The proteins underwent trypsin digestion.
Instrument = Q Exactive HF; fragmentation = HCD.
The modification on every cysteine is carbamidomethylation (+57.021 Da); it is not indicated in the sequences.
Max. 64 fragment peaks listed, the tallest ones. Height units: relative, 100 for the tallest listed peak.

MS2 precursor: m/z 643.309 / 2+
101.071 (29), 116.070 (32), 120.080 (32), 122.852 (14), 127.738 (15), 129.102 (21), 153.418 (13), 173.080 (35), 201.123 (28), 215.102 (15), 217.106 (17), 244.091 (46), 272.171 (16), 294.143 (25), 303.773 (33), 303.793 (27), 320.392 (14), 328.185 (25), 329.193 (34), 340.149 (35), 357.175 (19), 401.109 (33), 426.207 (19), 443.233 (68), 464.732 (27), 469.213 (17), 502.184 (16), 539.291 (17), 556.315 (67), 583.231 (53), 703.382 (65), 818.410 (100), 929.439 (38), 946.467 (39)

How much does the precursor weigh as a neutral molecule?
Mass (neutral) 1284.603 Da, computed as (m/z − 1.00728) × 2.

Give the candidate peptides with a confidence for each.
[Gln->pyro-Glu]-QDIQDFLNGPR (99%)

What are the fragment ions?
[(101.071, "imm Q"), (120.080, "imm F"), (244.091, "int QD"), (272.171, "y2"), (329.193, "y3"), (340.149, "b3"), (357.175, "int DIQ"), (426.207, "y4-NH3"), (443.233, "y4"), (464.732, "y8-H2O^2+"), (539.291, "y5-NH3"), (556.315, "y5"), (583.231, "b5"), (703.382, "y6"), (818.410, "y7"), (929.439, "y8-NH3"), (946.467, "y8")]

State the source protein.
A disintegrin and metalloproteinase with thrombospondin motifs 6-like (LOC116295527, A0A6P8I2U8, Actinia tenebrosa), residues 417 to 427.

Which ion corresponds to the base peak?
m/z 818.410 is labelled y7, which refers to the last 7 residues (DFLNGPR), charge 1+.